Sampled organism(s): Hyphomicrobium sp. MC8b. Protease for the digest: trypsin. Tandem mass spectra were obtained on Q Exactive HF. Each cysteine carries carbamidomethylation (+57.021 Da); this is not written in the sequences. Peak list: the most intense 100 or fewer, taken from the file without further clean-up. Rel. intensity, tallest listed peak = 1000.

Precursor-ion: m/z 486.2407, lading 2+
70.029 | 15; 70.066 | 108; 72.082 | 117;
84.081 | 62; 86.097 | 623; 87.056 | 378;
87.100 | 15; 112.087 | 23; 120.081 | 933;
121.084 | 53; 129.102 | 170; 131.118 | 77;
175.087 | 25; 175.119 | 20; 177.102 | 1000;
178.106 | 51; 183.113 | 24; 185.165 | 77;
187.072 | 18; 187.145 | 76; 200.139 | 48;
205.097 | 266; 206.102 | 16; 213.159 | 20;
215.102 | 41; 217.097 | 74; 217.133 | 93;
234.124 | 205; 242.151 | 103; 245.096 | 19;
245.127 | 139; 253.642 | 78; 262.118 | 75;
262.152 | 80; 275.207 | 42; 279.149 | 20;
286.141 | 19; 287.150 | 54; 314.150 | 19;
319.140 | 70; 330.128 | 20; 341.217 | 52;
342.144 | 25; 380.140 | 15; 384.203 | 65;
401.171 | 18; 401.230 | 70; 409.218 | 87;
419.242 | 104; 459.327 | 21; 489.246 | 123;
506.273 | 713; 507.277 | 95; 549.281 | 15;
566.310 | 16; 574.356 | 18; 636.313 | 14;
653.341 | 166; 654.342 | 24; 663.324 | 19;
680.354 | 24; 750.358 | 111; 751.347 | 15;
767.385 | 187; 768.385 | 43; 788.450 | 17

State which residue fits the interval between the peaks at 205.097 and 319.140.
A gap of 114.043 fits asparagine (N), residue mass 114.043.

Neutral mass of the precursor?
M = (m/z − 1.00728) × 2 = 970.467 Da.

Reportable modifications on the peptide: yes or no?
None to report.

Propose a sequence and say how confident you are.
GFNFPFRS
Estimated confidence: 0.99

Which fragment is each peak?
177.102,a2
120.081,Imm-F
506.273,y4
87.056,Imm-N
205.097,b2
234.124,internal FN-CO
767.385,y6
653.341,y5
245.127,y2-NH3
489.246,y4-NH3
750.358,y6-NH3
70.066,Imm-P
507.277,y4 iso1
409.218,y3
262.152,y2
253.642,y4 2+
262.118,internal FN
401.230,internal PFR
319.140,b3
121.084,Imm-F iso1
178.106,a2 iso1
768.385,y6 iso1
654.342,y5 iso1
112.087,Imm-R-NH3
206.102,b2 iso1
636.313,y5-NH3

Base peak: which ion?
m/z 177.102 is identified as a2, representing the first 2 residues (GF), charge 1+, minus CO.